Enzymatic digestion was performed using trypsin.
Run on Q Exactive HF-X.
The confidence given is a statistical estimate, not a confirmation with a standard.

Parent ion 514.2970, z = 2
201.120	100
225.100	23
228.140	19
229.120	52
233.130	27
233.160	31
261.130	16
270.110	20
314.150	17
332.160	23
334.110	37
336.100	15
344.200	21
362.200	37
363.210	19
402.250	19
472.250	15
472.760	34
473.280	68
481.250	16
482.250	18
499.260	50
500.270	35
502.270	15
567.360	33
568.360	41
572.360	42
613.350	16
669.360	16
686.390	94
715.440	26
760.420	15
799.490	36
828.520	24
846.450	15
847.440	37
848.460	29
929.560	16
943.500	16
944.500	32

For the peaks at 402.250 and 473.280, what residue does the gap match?
A residue mass of 71.037, that of alanine (A), matches the observed gap of 71.030.

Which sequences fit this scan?
DLLNVALNR [0.99]

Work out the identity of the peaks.
201.120 = a2, 686.390 = y6, 473.280 = y4, 229.120 = b2, 572.360 = y5, 799.490 = y7, 402.250 = y3, 669.360 = y6-NH3

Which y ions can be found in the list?
y3, y4, y5, y6 and y7.

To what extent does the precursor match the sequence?
Error in ppm: -2.7 (calculated m/z 514.2984).

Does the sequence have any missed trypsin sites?
No, none.